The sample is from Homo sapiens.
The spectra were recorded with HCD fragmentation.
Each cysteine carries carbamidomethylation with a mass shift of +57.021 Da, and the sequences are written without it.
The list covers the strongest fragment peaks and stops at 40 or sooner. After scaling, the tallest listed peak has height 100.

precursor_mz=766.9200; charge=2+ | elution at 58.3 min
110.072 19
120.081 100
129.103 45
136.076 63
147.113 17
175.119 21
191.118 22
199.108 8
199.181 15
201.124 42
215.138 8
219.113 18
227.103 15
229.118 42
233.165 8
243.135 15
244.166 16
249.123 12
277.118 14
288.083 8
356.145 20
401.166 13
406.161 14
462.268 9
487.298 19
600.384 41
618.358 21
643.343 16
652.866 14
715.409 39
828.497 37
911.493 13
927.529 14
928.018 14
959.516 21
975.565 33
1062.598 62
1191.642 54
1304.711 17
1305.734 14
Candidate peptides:
* DLIESFLDISRPK (confidence 0.99)
Elemental formula: C69H113N17O22 | Theoretical neutral mass: 1531.8246 Da | Backbone bonds with an ion: 10 of 12 | Species: Homo sapiens | Measured neutral mass: 1531.825 Da
Peak identities: 120.08 immonium F | 129.10 y1-H2O | 147.11 y1 | 201.12 a2 | 215.14 int. IE-CO | 229.12 b2 | 243.14 int. IE | 244.17 y2 | 487.30 y4 | 600.38 y5 | 652.87 y11++ | 715.41 y6 | 828.50 y7 | 975.57 y8 | 1062.60 y9 | 1191.64 y10